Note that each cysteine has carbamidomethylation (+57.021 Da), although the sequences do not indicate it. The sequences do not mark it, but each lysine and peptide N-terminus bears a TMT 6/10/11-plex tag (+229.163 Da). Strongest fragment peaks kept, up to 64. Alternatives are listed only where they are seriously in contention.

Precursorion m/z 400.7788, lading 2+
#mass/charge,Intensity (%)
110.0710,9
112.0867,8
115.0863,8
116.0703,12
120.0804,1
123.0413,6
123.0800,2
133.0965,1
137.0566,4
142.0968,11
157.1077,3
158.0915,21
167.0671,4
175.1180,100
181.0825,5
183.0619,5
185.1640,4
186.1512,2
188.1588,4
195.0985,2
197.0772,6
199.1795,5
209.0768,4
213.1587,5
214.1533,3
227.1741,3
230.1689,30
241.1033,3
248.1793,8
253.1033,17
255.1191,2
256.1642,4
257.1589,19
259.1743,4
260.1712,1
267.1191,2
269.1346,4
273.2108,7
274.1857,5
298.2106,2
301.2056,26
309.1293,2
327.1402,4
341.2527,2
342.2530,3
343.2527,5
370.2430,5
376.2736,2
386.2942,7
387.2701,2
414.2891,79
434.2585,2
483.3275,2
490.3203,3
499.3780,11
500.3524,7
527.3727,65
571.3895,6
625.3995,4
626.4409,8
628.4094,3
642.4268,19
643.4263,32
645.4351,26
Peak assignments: nothing assigned
Candidates: no confident match
Neutral mass: 799.543 Da

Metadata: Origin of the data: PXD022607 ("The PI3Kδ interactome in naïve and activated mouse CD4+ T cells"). The sample was prepared from Mus musculus. Recorded for this sample: material: CD4+ T cell blasts; extract: streptavidin affinity purification; mixed: p110δ-AviTag vs control pull-down, unstimulated vs TCR-stimulated. Digested with trypsin. The mass spectrometer used was Q Exactive Plus, with HCD as the fragmentation method.